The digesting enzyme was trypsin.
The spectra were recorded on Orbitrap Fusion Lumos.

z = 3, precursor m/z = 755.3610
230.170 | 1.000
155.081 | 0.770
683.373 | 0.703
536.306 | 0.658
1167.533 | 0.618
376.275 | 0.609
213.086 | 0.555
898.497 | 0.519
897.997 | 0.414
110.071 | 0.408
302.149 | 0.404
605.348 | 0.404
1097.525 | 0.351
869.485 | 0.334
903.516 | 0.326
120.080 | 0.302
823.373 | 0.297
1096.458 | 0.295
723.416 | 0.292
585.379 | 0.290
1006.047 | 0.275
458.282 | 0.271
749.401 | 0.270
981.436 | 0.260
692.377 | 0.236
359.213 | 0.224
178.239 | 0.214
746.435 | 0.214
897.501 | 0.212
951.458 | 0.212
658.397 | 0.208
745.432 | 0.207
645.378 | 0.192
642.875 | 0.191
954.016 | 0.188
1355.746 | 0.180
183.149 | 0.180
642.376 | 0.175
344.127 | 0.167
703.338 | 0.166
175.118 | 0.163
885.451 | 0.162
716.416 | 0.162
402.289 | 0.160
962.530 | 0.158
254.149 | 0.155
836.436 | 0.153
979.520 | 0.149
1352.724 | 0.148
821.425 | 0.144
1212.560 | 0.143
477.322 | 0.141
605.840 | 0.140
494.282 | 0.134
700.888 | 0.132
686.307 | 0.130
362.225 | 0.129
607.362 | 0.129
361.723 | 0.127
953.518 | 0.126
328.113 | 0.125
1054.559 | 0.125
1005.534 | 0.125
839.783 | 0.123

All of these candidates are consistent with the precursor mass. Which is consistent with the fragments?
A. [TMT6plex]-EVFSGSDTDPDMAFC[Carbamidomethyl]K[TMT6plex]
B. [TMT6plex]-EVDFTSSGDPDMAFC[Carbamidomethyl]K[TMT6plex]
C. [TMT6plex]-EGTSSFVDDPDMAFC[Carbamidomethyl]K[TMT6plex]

Option: A; peptide: [TMT6plex]-EVFSGSDTDPDMAFC[Carbamidomethyl]K[TMT6plex]. Match counts for b and y ions: 14 for A, 10 for B and 8 for C.

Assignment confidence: 99%
What each peak is: Imm-F (120.080), tag ion (230.170), internal-DPD (328.113), internal-PDM (344.127), b1 (359.213), y1 (376.275), b2 (458.282), y2 (536.306), b3 (605.348), y3 (683.373), b4 (692.377), b5 (749.401), b6 (836.436), y5 (885.451), b7 (951.458), y7 (1097.525), b9 (1167.533), y8 (1212.560)